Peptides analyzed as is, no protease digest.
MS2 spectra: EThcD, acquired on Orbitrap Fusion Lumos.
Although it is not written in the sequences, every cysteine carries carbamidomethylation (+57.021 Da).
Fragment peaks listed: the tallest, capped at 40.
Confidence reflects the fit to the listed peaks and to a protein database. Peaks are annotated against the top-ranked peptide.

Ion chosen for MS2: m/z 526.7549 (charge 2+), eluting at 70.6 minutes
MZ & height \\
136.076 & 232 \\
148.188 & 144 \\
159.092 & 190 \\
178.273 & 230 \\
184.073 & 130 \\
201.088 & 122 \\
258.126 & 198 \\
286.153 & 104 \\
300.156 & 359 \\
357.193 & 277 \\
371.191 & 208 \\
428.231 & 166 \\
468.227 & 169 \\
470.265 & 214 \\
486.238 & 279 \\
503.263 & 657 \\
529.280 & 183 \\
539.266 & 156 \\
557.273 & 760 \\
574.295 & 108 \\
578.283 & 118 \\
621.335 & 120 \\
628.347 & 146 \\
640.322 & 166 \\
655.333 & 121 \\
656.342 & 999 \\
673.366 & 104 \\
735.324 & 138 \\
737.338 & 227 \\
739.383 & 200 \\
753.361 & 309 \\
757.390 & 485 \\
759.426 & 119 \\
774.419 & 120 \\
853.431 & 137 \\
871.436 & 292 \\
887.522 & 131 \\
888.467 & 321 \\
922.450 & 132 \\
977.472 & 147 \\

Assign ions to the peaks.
[(656.342, "b6"), (557.273, "b5"), (503.263, "c4"), (757.390, "b7"), (300.156, "b3"), (888.467, "c8"), (753.361, "y6"), (871.436, "b8"), (486.238, "b4"), (357.193, "int(AVW)"), (136.076, "Y immonium"), (737.338, "z6"), (739.383, "b7-H2O"), (258.126, "int(WA)"), (159.092, "W immonium"), (529.280, "a5"), (468.227, "b4-H2O"), (428.231, "int(AVWA)"), (539.266, "b5-H2O"), (628.347, "a6"), (853.431, "b8-H2O"), (201.088, "b2"), (774.419, "c7"), (574.295, "c5"), (673.366, "c6")]

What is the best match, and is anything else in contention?
EAVWAVTNY
Match confidence: confident

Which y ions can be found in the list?
y6.